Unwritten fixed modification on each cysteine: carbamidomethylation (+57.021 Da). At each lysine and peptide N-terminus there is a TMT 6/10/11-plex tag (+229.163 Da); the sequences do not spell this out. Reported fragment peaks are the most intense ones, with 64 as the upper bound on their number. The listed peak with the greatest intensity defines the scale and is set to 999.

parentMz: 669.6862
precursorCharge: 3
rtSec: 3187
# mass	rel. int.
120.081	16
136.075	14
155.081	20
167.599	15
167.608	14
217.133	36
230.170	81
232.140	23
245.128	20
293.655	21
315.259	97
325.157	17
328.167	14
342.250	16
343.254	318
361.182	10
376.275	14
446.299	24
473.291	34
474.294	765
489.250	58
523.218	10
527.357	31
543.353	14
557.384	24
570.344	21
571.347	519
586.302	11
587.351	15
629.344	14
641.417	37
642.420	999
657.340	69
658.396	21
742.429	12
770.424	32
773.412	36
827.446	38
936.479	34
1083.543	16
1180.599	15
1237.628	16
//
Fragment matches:
ion	m/z
y2	232.140
y3	361.182
y5	587.351
y7	773.412
y8	936.479
y9	1083.543
y10	1180.599
y11	1237.628
b3	489.250
b4	586.302
b5	657.340
b6	770.424
b7	827.446
a5	629.344
a6	742.429
imm F	120.081
imm Y	136.075
whole tag	230.170
Best hit: GSDPALGPFYDAILEGR (0.90)
Modifications: only the fixed ones; Elemental formula: C88[13C]4H140N21[15N]O28; Matched intensity: 14%; Bond coverage: 11 of 16; Order not fixed by the main ion series: G1-D3, D11-A12, G16-R17

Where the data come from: organism=Oceanidesulfovibrio marinus. Conditions of this sample: run type: fraction series; strain: CS1; material: cells. The protein sample was treated with trypsin for digestion. Peptides were fragmented with HCD and the spectra were recorded on Q Exactive Plus.